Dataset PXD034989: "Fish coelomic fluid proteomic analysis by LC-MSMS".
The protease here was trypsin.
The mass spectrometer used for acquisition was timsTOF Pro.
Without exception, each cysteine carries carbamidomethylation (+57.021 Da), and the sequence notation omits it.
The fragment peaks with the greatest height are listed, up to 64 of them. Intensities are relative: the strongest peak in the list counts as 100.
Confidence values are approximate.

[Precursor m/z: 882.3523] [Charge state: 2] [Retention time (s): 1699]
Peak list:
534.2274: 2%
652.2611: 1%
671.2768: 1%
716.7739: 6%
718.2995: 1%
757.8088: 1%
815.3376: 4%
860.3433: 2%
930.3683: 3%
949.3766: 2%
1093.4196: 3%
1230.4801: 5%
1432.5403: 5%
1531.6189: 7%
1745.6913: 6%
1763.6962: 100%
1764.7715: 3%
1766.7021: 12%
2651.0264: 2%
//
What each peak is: 534.2274 [b5], 652.2611 [y5], 671.2768 [b6], 716.7739 [y11(2+)], 757.8088 [y12-NH3(2+)], 815.3376 [y6], 930.3683 [y7], 949.3766 [b8], 1093.4196 [y8], 1230.4801 [y9], 1432.5403 [y11], 1531.6189 [y12], 1763.6962 [precursor]
Proposed peptides:
#1 TMVSDHYDYSECTR (prob. 0.99)
Modified residues: only the fixed ones
Elemental formula: C72H106N20O28S2
Error: -1.5 ppm
Intensity explained: 85%
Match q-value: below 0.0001
Measured neutral mass: 1762.690 Da